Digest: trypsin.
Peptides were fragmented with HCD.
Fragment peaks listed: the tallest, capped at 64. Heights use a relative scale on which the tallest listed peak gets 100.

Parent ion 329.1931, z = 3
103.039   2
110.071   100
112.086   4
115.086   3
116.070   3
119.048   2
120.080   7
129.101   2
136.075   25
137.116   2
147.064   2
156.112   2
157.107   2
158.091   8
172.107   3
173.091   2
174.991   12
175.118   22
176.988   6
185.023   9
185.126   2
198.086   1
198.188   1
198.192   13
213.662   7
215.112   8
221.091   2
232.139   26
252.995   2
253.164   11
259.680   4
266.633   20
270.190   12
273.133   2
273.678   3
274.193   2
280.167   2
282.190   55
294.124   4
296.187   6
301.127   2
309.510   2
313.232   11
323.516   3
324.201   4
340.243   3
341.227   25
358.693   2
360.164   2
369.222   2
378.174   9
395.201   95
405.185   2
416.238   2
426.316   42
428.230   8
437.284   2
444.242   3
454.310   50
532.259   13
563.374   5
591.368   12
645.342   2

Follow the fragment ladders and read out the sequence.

Since the precursor at m/z 329.1931 has charge 3+, its neutral mass is 984.557 Da.

y ladder from the C-terminus, baseline water + proton = 19.018:
y1 175.118: +156.100 = R
y2 232.139: +57.021 = G
y3 395.201: +163.062 = Y
y4 532.259: +137.058 = H
y5 645.342: +113.083 = L/I
Interval from the last y ion to the full peptide (MH+): 340.22 = an unread stretch

Beginning at a proton (1.007), read the b ions from the N-terminus:
b2 270.190: +269.183 = maybe L/I + R; order not shown
b3 341.227: +71.037 = A
b4 454.310: +113.083 = L/I
b5 591.368: +137.058 = H
From the end of the b ladder to the whole peptide (MH+, less water): 376.19 = an unread stretch

Partial sequence: <gap 269.183>ALHYGR. L = Leu or Ile.

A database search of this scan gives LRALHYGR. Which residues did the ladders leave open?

269.183: LR, 269.185 by calculation
The peptide's calculated mass is 984.562 Da.

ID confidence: very strong
Explained peaks:
175.118 y1
232.139 y2
395.201 y3
532.259 y4
266.633 y4(2+)
645.342 y5
358.693 y6(2+)
270.190 b2
341.227 b3
454.310 b4
591.368 b5
296.187 b5(2+)
157.107 y1-18
158.091 y1-17
215.112 y2-17
378.174 y3-17
428.230 y7-17(2+)
253.164 b2-17
324.201 b3-17
437.284 b4-17
313.232 a3
426.316 a4
563.374 a5
323.516 parent-17(3+)
185.126 AL internal
221.091 YG internal
273.133 HY-28 internal
301.127 HY internal
110.071 imm. H
112.086 imm. R-17
136.075 imm. Y